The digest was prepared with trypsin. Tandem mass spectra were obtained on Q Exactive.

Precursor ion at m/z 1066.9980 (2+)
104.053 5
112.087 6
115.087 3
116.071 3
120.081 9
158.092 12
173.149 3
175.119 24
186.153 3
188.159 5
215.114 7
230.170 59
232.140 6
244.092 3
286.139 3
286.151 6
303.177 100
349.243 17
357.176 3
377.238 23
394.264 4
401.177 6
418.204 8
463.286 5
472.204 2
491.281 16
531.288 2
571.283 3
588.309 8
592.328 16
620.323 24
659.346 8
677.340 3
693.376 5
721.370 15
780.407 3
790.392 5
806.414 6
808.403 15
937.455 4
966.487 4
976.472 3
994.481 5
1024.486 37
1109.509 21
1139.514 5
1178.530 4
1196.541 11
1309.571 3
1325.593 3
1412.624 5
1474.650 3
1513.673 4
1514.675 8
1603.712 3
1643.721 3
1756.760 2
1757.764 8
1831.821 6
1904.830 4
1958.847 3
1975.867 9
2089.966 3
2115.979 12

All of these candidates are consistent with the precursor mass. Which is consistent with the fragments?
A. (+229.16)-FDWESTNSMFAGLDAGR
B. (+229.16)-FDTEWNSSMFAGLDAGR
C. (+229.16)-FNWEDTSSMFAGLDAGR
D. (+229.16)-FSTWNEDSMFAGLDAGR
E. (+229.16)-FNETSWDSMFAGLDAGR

Candidate E.

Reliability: 99%
Annotated peaks: 104.053 = imm. M | 112.087 = imm. R-NH3 | 120.081 = imm. F | 158.092 = y1-NH3 | 175.119 = y1 | 215.114 = y2-NH3 | 230.170 = intact tag | 232.140 = y2 | 244.092 = internal NE | 286.139 = internal GLD | 286.151 = y3-NH3 | 303.177 = y3 | 349.243 = a1 | 357.176 = internal AGLD | 377.238 = b1 | 401.177 = y4-NH3 | 418.204 = y4 | 463.286 = a2 | 491.281 = b2 | 531.288 = y5 | 571.283 = y6-NH3 | 588.309 = y6 | 592.328 = a3 | 620.323 = b3 | 659.346 = y7 | 693.376 = a4 | 721.370 = b4 | 780.407 = a5 | 790.392 = b5-H2O | 806.414 = y8 | 808.403 = b5 | 937.455 = y9 | 966.487 = a6 | 976.472 = b6-H2O | 994.481 = b6 | 1024.486 = y10 | 1109.509 = b7 | 1139.514 = y11 | 1178.530 = b8-H2O | 1196.541 = b8 | 1309.571 = b9-H2O | 1325.593 = y12 | 1412.624 = y13 | 1474.650 = b10 | 1513.673 = y14 | 1756.760 = y16